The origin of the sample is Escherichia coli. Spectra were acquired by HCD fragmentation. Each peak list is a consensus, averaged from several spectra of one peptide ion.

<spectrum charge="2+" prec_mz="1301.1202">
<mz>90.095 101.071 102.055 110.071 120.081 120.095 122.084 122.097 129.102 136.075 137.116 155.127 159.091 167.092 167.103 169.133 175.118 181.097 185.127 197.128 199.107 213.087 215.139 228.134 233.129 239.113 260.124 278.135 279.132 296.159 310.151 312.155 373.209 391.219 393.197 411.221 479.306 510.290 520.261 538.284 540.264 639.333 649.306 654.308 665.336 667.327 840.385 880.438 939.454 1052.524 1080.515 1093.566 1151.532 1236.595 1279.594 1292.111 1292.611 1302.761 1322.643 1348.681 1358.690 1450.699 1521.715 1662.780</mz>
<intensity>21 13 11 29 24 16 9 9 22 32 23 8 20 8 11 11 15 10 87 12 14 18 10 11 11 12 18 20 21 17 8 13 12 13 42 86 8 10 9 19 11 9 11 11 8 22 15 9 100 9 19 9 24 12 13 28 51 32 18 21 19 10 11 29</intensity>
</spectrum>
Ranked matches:
1. ER(+10.01)LEEVNAELEQPDVWNEPER(+10.01) (confidence 99%)
Modifications: a heavy SILAC label on R2 and a heavy SILAC label on R21
Chemical formula: C98[13C]12H169N23[15N]8O41
Cleavages seen: 14 of 20
Annotation: [(101.071, "imm. Q"), (102.055, "a1+"), (159.091, "imm. W"), (185.127, "y1+"), (213.087, "int PD"), (279.132, "b2-NH3+"), (296.159, "b2+"), (312.155, "int PDV"), (411.221, "y3+"), (510.290, "a4+"), (538.284, "b4+"), (540.264, "y4+"), (639.333, "a5+"), (654.308, "y5+"), (667.327, "b5+"), (840.385, "y6+"), (880.438, "b7+"), (939.454, "y7+"), (1052.524, "a9+"), (1080.515, "b9+"), (1151.532, "y9+"), (1236.595, "y20++"), (1279.594, "y10+"), (1292.111, "p-H2O++"), (1292.611, "p-NH3++"), (1322.643, "b11+"), (1450.699, "b12+"), (1521.715, "y12+"), (1662.780, "b14+")]